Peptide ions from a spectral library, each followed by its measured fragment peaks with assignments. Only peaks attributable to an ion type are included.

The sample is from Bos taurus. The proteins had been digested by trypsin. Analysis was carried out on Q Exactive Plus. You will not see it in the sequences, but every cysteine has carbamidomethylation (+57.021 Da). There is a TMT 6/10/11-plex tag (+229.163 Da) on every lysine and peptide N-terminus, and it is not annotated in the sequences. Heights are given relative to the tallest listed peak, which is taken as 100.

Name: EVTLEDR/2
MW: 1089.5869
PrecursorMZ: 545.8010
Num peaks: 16
102.06 9 immonium E
112.09 13 immonium R-17
158.09 16 y(1)-17
175.12 84 y(1)
230.17 100 cleaved tag
273.12 9 y(2)-17
290.14 36 y(2)
331.22 11 a(1)
359.21 21 b(1)
458.28 17 b(2)
541.32 8 b(3)-18
559.33 24 b(3)
633.32 6 y(5)
672.41 14 b(4)
801.46 12 b(5)
916.48 14 b(6)
Probability correct: 99%

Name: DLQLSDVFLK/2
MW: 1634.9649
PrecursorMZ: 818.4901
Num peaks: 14
120.08 23 immonium F
230.17 100 cleaved tag
345.20 26 b(1)
376.27 76 y(1)
458.28 12 b(2)
489.36 13 y(2)
586.33 21 b(3)
636.43 9 y(3)
699.43 7 b(4)
735.50 8 y(4)
901.48 22 b(6)
937.56 10 y(6)
1000.55 7 b(7)
1147.62 7 b(8)
Probability correct: 99%